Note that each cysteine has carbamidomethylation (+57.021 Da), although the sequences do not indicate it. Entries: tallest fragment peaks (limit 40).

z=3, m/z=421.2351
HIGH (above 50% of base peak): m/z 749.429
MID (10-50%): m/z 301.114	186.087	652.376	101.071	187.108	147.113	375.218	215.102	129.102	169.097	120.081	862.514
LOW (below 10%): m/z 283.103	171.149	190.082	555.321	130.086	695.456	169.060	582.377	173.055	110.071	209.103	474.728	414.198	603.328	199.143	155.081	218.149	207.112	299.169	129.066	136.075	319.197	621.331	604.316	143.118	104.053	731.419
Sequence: VDGQLPPHVTAK [almost certain, 99%]
Chemical formula: C56H92N16O17
Error: +0.7 ppm
Matched intensity: 75%
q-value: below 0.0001
Species: Rhizobium johnstonii
What each peak is:
  101.071 immonium Q
  110.071 immonium H
  129.102 y1-H2O
  130.086 y1-NH3
  147.113 y1
  173.055 internal-DG
  186.087 internal-GQ
  187.108 a2
  215.102 b2
  218.149 y2
  299.169 internal-GQL
  301.114 internal-DGQ
  319.197 y3
  375.218 y7++
  414.198 internal-DGQL
  555.321 y5
  603.328 internal-PPHVTA
  652.376 y6
  731.419 y7-H2O
  749.429 y7
  862.514 y8

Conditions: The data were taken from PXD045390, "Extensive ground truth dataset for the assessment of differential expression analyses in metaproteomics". Protein digestion was performed with trypsin. Instrument: Orbitrap Exploris 480; fragmentation: HCD.